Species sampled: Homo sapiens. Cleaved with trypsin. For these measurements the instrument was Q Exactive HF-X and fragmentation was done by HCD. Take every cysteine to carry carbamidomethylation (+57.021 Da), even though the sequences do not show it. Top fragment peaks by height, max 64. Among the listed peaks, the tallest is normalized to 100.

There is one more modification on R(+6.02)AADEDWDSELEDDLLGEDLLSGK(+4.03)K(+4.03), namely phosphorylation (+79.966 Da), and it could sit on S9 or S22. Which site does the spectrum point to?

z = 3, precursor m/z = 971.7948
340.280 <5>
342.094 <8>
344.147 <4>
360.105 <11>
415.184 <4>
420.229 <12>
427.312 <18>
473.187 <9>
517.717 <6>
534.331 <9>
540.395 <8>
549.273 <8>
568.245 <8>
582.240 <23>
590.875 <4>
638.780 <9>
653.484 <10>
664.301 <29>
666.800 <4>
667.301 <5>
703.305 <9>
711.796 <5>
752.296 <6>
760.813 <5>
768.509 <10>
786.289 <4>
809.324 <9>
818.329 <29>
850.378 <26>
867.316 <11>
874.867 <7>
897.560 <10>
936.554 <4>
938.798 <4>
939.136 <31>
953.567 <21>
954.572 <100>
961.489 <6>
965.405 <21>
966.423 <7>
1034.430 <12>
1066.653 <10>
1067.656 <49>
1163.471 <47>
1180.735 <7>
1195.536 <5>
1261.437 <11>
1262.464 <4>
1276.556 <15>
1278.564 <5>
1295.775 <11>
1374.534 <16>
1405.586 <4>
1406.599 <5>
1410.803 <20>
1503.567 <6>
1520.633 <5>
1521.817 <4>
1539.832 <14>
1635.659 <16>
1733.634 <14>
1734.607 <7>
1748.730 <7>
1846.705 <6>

Localized to S9: R(+6.02)AADEDWDS(+79.97)ELEDDLLGEDLLSGK(+4.03)K(+4.03). With the modification on S9 there is a fit to y9 at 954.572, y10 at 1067.656 and y13 at 1410.803; with it on S22 there is not.

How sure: 0.99
Peak assignments:
340.280  y3
342.094  DED-H2O internal
344.147  DDL internal
360.105  DED internal
415.184  LGED internal
420.229  b4
427.312  y4
473.187  LEDD internal
517.717  b9-H3PO4^2+
534.331  y10^2+
540.395  y5
549.273  b5
582.240  b10-H3PO4^2+
590.875  y11^2+
638.780  b11-H3PO4^2+
653.484  y6
664.301  b6
703.305  b12-H3PO4^2+
752.296  b12^2+
760.813  b13-H3PO4^2+
768.509  y7
818.329  b14-H3PO4^2+
850.378  b7
867.316  b14^2+
874.867  b15-H3PO4^2+
897.560  y8
936.554  y9-H2O
939.136  prec-H3PO4^3+
954.572  y9
965.405  b8
1034.430  b9-H3PO4
1067.656  y10
1163.471  b10-H3PO4
1180.735  y11
1261.437  b10
1276.556  b11-H3PO4
1278.564  b22-H2O^2+
1295.775  y12
1374.534  b11
1405.586  b12-H3PO4
1406.599  b12-H3PO4 iso1
1410.803  y13
1503.567  b12
1520.633  b13-H3PO4
1521.817  y14-H2O
1539.832  y14
1635.659  b14-H3PO4
1733.634  b14
1748.730  b15-H3PO4
1846.705  b15